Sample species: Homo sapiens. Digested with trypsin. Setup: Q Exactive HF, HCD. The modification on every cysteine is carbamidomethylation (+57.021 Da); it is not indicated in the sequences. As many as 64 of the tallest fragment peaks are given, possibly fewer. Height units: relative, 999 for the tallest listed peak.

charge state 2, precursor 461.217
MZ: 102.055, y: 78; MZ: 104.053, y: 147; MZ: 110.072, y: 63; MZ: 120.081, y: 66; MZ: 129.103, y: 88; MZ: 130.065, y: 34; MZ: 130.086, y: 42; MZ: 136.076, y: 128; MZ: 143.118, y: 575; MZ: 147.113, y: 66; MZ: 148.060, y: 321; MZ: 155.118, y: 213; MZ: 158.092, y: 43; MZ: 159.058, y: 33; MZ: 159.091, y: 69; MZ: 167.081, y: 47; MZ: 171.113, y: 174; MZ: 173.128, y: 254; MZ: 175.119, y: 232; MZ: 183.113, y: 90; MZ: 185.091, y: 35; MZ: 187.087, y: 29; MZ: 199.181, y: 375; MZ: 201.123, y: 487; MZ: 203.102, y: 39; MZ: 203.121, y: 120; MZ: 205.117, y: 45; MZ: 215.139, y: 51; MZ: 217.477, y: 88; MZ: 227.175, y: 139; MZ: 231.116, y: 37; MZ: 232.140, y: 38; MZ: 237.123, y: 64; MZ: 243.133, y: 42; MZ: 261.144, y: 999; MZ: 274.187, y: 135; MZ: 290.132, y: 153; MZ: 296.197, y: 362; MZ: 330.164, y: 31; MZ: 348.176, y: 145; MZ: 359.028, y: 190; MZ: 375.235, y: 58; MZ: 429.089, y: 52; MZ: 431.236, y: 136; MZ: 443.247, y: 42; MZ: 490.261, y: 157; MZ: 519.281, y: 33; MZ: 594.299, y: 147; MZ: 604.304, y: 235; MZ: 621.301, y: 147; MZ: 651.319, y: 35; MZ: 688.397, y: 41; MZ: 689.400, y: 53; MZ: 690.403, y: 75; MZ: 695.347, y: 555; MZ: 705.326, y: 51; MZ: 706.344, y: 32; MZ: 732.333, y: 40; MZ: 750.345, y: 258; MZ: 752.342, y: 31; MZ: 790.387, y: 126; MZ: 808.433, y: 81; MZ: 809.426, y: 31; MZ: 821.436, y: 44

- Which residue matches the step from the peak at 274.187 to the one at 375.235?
  It works out to 101.048, which fits threonine (T) (residue mass 101.048).

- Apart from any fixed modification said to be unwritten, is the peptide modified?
  No, nothing to report.

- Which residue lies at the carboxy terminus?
  The residue is arginine (R).

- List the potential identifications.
  MWNDTVR (very strong)

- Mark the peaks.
  Imm-M: 104.053
y1-NH3+: 158.092
Imm-W: 159.091
y1+: 175.119
y4-NH3++: 237.123
y2+: 274.187
a2+: 290.132
y3+: 375.235
y4+: 490.261
y5+: 604.304
y6+: 790.387

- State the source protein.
  Adhesion G protein-coupled receptor L3 (ADGRL3, Q9HAR2), residues 1155 to 1161; number of other genes with the same peptide: 2.

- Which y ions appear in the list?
  y1, y2, y3, y4, y5 and y6.

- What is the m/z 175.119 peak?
  The peak at m/z 175.119 is the ion y1+, which here means the last residue (R), charge 1+.